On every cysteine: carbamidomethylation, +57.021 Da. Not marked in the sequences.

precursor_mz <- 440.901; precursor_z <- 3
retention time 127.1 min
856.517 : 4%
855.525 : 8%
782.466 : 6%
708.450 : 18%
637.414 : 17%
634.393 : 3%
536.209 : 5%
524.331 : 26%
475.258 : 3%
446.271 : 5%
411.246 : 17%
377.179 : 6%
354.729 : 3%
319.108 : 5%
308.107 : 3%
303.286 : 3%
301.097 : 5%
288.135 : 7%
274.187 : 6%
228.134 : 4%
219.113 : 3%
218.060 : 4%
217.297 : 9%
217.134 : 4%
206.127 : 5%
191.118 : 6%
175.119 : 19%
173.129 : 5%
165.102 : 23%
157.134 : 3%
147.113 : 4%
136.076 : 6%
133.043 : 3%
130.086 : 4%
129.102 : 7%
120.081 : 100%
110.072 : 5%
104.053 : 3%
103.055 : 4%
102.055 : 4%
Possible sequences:
1. FCGTFAILHVR, 99%
Elemental formula: C61H93N17O14S | Matched intensity: 69% | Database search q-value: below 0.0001 | Protein match: Glucose 1,6-bisphosphate synthase (PGM2L1, Q6PCE3) | Measured neutral mass: 1319.681 Da | Stretches of unproven order: F1-C2, G3-T4
Fragment matches: [(175.12, "y(1)"), (274.19, "y(2)"), (411.25, "y(3)"), (206.13, "y(3)^2"), (524.33, "y(4)"), (637.41, "y(5)"), (708.45, "y(6)"), (354.73, "y(6)^2"), (855.53, "y(7)"), (308.11, "b(2)"), (191.12, "internal-FA-28"), (218.06, "internal-CG"), (219.11, "internal-FA"), (301.10, "internal-CGT-18"), (319.11, "internal-CGT"), (377.18, "internal-GTFA"), (110.07, "imm. H"), (120.08, "imm. F"), (133.04, "imm. C(cam)")]

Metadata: Sampled organism(s): Homo sapiens. The sample: material: brain tissue; clinical group: idiopathic Parkinson's disease. The proteins underwent trypsin digestion. The mass spectrometer used was Q Exactive HF, with HCD as the fragmentation method.